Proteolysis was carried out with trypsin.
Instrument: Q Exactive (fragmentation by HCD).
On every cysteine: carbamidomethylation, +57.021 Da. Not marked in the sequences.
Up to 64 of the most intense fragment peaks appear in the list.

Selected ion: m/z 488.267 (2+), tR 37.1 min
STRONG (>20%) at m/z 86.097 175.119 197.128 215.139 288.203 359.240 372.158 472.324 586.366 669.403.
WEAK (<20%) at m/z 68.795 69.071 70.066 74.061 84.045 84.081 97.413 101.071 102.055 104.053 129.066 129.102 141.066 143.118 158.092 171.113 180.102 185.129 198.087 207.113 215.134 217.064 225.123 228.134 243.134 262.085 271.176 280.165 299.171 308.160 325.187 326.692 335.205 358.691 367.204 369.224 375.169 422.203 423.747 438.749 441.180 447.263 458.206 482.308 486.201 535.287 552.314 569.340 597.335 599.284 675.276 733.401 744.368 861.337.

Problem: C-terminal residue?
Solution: Residue: arginine (R).

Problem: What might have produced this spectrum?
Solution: ELM[+15.9949]NLAIR, probability 0.99

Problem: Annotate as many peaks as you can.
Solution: immonium L/I 86.097 | y3 359.240 | y5 586.366 | y1 175.119 | a2 215.139 | b3-H2O 372.158 | y2 288.203 | y6-CH4SO 669.403 | y4 472.324 | y6 733.401 | internal M[+15.9949]N 262.085 | y5-NH3 569.340 | b4-H2O 486.201 | a1 102.055 | y6-CH4SO(2+) 335.205 | b5-H2O 599.284 | immonium M 104.053 | b2-H2O 225.123 | b2 243.134 | y6-NH3(2+) 358.691 | immonium E-H2O 84.045 | y6(2+) 367.204 | internal NL 228.134 | internal LM[+15.9949]N 375.169 | y2-NH3 271.176 | y7(2+) 423.747 | y1-NH3 158.092 | internal LA 185.129 | internal NLA 299.171